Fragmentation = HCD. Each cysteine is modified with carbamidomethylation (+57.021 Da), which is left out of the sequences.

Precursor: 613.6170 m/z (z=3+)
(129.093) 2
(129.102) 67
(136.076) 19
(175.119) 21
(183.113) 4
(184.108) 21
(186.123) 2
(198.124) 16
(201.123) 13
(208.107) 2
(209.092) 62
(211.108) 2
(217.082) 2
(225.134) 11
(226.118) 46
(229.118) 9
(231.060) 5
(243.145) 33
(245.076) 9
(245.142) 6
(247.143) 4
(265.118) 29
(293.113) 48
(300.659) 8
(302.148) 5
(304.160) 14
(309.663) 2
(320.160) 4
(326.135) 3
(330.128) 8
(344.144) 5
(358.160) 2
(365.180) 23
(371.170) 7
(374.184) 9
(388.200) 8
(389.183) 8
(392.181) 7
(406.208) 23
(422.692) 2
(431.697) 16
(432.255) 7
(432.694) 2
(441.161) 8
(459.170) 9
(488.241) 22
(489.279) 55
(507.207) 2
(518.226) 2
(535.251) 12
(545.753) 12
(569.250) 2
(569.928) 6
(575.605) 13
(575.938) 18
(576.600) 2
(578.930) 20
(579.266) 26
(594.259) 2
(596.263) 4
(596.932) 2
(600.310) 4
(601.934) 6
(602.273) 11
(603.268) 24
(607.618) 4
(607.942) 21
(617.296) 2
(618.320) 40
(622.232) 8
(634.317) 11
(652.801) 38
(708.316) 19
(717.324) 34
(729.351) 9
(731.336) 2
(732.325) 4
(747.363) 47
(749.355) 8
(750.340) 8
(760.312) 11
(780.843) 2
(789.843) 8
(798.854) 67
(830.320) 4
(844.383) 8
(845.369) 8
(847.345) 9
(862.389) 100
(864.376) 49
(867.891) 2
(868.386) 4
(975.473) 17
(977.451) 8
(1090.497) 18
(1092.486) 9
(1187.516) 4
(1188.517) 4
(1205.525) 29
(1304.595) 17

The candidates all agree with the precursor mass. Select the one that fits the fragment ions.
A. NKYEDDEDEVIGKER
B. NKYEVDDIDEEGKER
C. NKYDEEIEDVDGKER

Selected: B, NKYEVDDIDEEGKER. Match counts for b and y ions: 12 for A, 29 for B and 9 for C.

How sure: 99%
Identified fragments:
| m/z | ion |
|---|---|
| 862.389 | y7 |
| 798.854 | y13^2+ |
| 489.279 | y4 |
| 864.376 | b7 |
| 293.113 | int YE |
| 747.363 | y6 |
| 226.118 | b2-NH3 |
| 618.320 | y5 |
| 652.801 | y11^2+ |
| 717.324 | y12^2+ |
| 243.145 | b2 |
| 265.118 | int YE-CO |
| 1205.525 | y10 |
| 603.268 | y10^2+ |
| 406.208 | b3 |
| 365.180 | y6-H2O^2+ |
| 488.241 | y8^2+ |
| 607.942 | prec-NH3^3+ |
| 175.119 | y1 |
| 136.076 | imm(Y) |
| 708.316 | y12-H2O^2+ |
| 575.938 | y14^3+ 13C |
| 1090.497 | y9 |
| 975.473 | y8 |
| 1304.595 | y11 |
| 431.697 | y7^2+ |
| 304.160 | y2 |
| 575.605 | y14^3+ |
| 201.123 | int EV-CO |
| 545.753 | y9^2+ |
| 535.251 | b4 |
| 634.317 | b5 |
| 225.134 | b2-H2O |
| 459.170 | int EVDD |
| 729.351 | y6-H2O |
| 847.345 | b7-NH3 |
| 245.076 | int DE |
| 374.184 | y6^2+ |
| 1092.486 | b9 |
| 229.118 | int EV |
| 844.383 | y7-H2O |
| 330.128 | int VDD |
| 300.659 | y5-H2O^2+ |
| 389.183 | b3-NH3 |
| 845.369 | y7-NH3 |
| 977.451 | b8 |
| 789.843 | y13-H2O^2+ |
| 388.200 | b3-H2O |
| 392.181 | int YEV |
| 432.255 | y3 |
| 245.142 | y4^2+ |
| 344.144 | int EVD |
| 231.060 | int DD |
| 600.310 | y5-H2O |
| 1188.517 | y10-H2O 13C |
| 1187.516 | y10-H2O |
| 732.325 | b6-NH3 |
| 607.618 | prec-H2O^3+ |
| 326.135 | int EVD-H2O |
| 309.663 | y5^2+ |
| 507.207 | int YEVD |
| 518.226 | b4-NH3 |
| 594.259 | y10-H2O^2+ |
| 617.296 | b5-NH3 |
| 432.694 | b7^2+ |
| 731.336 | b6-H2O |
| 211.108 | int EV-H2O |
| 422.692 | y7-H2O^2+ |
| 217.082 | int DE-CO |
| 186.123 | int GK |
| 358.160 | int IDE |